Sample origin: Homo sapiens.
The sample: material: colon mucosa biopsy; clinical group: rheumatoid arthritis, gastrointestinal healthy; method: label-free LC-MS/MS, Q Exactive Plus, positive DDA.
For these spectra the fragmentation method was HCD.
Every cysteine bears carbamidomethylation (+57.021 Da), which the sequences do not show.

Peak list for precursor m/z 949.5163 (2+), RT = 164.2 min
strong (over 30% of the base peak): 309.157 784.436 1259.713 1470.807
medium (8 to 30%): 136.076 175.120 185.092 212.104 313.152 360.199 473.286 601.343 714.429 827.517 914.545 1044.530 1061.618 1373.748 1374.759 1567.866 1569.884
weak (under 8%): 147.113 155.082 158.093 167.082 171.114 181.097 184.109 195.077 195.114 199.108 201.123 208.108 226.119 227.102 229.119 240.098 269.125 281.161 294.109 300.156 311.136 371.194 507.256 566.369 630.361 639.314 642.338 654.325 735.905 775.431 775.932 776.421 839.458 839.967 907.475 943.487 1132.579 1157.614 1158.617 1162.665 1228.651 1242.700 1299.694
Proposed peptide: TTQPPNPTFSLLQIGQR
Posterior probability: 99%
Alternatives: none close
Chemical formula: C84H136N24O26; Monoisotopic mass: 1897.0058 Da; Precursor mass error: +6.5 ppm; Backbone bonds with an ion: 13 of 16; Organism: Homo sapiens; Neutral mass: 1897.018 Da; Order taken from the database: T1-Q3, G15-Q16
What each peak is:
158.093 y1-NH3+
171.114 internal-IG
175.120 y1+
181.097 internal-PT-H2O
184.109 internal-PN-CO
185.092 b2-H2O+
195.114 internal-PP
199.108 internal-PT
201.123 internal-SL
212.104 internal-PN
226.119 internal-QP
309.157 internal-PPN
313.152 b3-H2O+
360.199 y3+
473.286 y4+
507.256 b5-H2O+
601.343 y5+
630.361 y11++
639.314 b6+
654.325 internal-PPNPTF
714.429 y6+
735.905 y13++
775.431 y14-H2O++
775.932 y14-NH3++
784.436 y14++
827.517 y7+
839.458 y15-H2O++
914.545 y8+
1061.618 y9+
1162.665 y10+
1242.700 y11-NH3+
1259.713 y11+
1373.748 y12+
1374.759 y12+ isotope
1470.807 y13+
1567.866 y14+